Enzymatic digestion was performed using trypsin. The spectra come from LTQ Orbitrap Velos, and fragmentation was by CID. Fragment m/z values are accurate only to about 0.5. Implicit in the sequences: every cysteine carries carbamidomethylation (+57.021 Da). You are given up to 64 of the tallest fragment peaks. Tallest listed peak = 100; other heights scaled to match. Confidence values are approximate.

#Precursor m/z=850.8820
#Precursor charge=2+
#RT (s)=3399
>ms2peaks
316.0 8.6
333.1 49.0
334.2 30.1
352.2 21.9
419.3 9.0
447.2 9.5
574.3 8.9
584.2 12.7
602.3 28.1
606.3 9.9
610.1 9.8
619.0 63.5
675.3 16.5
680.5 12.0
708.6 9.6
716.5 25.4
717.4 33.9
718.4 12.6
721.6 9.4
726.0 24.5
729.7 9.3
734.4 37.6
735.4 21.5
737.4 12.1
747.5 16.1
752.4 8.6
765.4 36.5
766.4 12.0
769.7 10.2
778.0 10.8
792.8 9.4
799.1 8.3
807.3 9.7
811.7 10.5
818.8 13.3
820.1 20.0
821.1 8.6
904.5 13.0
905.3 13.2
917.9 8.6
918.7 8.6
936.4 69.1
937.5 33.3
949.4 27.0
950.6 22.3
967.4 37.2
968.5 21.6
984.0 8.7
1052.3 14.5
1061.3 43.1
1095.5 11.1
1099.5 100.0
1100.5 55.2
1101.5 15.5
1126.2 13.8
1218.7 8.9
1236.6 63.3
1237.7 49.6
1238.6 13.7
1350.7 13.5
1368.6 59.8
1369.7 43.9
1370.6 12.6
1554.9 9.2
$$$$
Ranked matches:
* SYTIHYSDQGTDWK - 99%
PTMs: none | Theoretical neutral mass: 1699.7478 Da | Error: +1.0 ppm | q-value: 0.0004 | Neutral mass: 1699.749 Da
Identified fragments: 1099.5 y9, 936.4 y8, 619.0 y10^2, 1236.6 y10, 1368.6 b12, 1100.5 y9 13C, 1237.7 y10 13C, 333.1 y2, 1369.7 b12 13C, 734.4 y6, 967.4 b8, 765.4 b6, 937.5 y8 13C, 602.3 b5, 949.4 b8-H2O, 726.0 y12^2, 352.2 b3, 968.5 b8 13C, 735.4 y6 13C, 675.3 y11^2, 747.5 b6-H2O, 737.4 a6, 766.4 b6 13C, 1095.5 b9, 778.0 b13^2, 606.3 y5, 807.3 y13^2, 447.2 b4-H2O, 574.3 a5